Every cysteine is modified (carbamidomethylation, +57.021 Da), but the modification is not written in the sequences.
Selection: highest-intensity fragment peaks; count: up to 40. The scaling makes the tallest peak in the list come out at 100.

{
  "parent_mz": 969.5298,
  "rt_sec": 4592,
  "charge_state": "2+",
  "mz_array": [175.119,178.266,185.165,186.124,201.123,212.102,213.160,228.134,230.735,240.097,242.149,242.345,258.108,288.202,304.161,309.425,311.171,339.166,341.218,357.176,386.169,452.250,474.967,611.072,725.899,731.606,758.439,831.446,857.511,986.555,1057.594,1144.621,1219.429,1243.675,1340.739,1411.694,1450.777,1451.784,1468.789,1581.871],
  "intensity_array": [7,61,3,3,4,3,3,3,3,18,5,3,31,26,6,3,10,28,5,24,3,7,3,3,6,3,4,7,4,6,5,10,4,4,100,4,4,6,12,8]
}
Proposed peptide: EQVLQPVSAEVLELDIR
Assignment confidence: 99%
Mods: none | Elemental formula: C85H144N22O29 | Theoretical neutral mass: 1937.0470 Da | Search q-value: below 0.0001 | Protein match: Guanine nucleotide-binding protein-like 1 (GNL1, A0A2I3LI73) | Position in protein: 102-118
What each peak is: 1340.74 y12, 258.11 b2, 339.17 b3-H2O, 288.20 y2, 357.18 b3, 240.10 b2-H2O, 1468.79 y13, 1144.62 y10, 1581.87 y14, 175.12 y1, 452.25 b4-H2O, 1451.78 y13-NH3, 725.90 y13-H2O++, 986.56 y8, 341.22 internal QVL, 242.15 internal LQ, 1057.59 y9, 1450.78 y13-H2O, 1243.68 y11, 758.44 y6, 857.51 y7, 228.13 internal QV, 213.16 internal VL, 185.17 internal VL-CO

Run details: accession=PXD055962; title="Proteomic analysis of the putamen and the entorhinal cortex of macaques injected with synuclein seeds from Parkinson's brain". Putamen and entorhinal cortex patches lysed in RIPA; 5 µg protein short SDS-PAGE, in-gel trypsin digestion, peptide extraction; label-free LC-MS/MS on Orbitrap Fusion Lumos. Recorded for this sample: organism: Papio (baboon). Digested with trypsin. For these measurements the instrument was Orbitrap Fusion Lumos and fragmentation was done by HCD.